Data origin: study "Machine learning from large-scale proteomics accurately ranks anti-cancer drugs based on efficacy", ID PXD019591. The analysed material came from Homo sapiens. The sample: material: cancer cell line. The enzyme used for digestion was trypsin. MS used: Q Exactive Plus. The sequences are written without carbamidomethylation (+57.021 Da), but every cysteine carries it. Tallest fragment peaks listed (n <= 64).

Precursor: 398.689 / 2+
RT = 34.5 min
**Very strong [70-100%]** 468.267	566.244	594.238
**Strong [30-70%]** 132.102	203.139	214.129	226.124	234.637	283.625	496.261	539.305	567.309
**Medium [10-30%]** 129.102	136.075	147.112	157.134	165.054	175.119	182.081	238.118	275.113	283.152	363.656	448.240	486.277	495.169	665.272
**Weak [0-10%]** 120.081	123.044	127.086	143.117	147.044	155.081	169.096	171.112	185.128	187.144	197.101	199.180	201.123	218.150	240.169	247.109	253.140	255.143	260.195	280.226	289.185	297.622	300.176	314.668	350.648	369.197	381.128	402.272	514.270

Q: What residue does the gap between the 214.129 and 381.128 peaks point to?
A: Delta = 166.999; match: serine (S) with phosphorylation (residue mass 166.998).

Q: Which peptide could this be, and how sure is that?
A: {"RGS[Phospho]NVAL": "95%"}

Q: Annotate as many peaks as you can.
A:
ion	m/z
y1 +L	132.102
y2 +A	203.139
b2 +RG	214.129
b3 +S[Phospho]	381.128
b4 +N	495.169
b5 +V	594.238
b5++	297.622
b6 +A	665.272
y2-H2O	185.128
b2-NH3	197.101
b3-H3PO4	283.152
b5-H3PO4	496.261
a5	566.244
internal-VA-CO	143.117
internal-VA	171.112

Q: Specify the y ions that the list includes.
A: y1 and y2.